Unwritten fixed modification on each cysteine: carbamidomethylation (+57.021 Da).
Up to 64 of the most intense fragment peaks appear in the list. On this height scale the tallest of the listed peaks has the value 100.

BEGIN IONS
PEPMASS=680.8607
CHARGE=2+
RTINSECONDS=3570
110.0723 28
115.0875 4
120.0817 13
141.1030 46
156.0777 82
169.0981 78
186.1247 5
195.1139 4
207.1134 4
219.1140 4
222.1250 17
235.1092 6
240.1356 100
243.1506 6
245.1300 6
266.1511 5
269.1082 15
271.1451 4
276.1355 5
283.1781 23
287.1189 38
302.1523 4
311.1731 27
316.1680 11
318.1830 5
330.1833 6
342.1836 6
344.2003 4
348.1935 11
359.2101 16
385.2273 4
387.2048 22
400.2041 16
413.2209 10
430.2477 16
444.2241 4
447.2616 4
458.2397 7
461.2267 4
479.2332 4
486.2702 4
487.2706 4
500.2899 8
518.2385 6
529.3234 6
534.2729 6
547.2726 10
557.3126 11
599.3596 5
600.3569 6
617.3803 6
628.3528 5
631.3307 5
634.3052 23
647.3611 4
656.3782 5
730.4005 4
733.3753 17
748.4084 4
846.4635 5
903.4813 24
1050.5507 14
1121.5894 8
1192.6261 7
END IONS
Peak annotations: y1 156.08, y2 287.12, y3 400.20, y4 547.27, y5 634.31, y6 733.38, y7 846.46, y8 903.48, y9 1050.55, y10 1121.59, y11 1192.63, b2 169.10, b3 240.14, b4 311.17, b5 458.24, b7 628.35, y2-H2O 269.11, b3-H2O 222.13, a2 141.10, a4 283.18, a5 430.25, a7 600.36, internal-SF-CO 207.11, internal-AF 219.11, internal-SF 235.11, internal-AFG 276.14, internal-FGL 318.18, internal-SFL-H2O 330.18, internal-SFL 348.19, internal-PAAF 387.20, internal-PAAFG 444.22, internal-LVSF 447.26, internal-SFLM 479.23, internal-PAAFGL 557.31, imm(H) 110.07, imm(F) 120.08
Proposed peptide: APAAFGLVSFLMH
Match confidence: firm, 99%
Modified residues: none
Elemental formula: C65H97N15O15S
Error: +4.3 ppm
Protein: Zinc transporter ZIP9 (SLC39A9, Q9NUM3)
Residues whose order the peaks leave open: A1-P2

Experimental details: Species: Homo sapiens. The data were collected using HCD fragmentation.